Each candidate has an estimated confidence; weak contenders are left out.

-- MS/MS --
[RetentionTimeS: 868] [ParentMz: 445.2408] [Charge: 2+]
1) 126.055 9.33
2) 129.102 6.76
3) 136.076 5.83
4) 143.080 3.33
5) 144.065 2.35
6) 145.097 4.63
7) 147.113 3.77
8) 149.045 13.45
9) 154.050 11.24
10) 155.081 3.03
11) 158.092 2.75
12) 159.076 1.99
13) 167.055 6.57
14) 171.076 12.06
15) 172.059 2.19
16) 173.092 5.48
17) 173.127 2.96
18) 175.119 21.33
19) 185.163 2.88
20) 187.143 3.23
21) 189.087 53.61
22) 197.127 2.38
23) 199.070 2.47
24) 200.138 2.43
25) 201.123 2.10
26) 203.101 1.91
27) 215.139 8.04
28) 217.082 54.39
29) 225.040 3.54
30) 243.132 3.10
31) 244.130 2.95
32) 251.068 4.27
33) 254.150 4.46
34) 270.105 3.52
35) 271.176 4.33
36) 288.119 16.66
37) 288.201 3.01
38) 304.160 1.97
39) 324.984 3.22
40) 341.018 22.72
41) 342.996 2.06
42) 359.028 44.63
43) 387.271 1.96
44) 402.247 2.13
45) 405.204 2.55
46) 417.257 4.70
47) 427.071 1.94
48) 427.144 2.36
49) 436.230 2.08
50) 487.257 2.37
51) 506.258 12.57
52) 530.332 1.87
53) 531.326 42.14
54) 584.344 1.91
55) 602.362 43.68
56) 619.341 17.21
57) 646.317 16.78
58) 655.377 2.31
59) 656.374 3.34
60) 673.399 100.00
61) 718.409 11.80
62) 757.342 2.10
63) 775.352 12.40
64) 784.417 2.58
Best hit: SEAASGVLR, 99%
Modified residues: none
Calculated monoisotopic mass: 888.4665 Da
Intensity explained: 54%
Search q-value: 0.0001
Protein match: Zinc finger protein 185 (ZNF185, O15231)
Protein positions: 178-186
Fragment annotation:
  673.399 y7
  217.082 b2
  189.087 a2
  602.362 y6
  531.326 y5
  175.119 y1
  288.119 b3
  271.176 y2-NH3
  270.105 b3-H2O
  656.374 y7-NH3
  143.080 internal-AA
  288.201 y2
  244.130 internal-SGV
  158.092 y1-NH3
  199.070 b2-H2O
  159.076 internal-AS
  387.271 y3

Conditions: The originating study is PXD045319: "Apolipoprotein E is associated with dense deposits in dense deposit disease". Taxonomy: Homo sapiens. Sample conditions: material: laser-microdissected glomeruli (FFPE kidney biopsy). Proteins were cut into peptides with trypsin.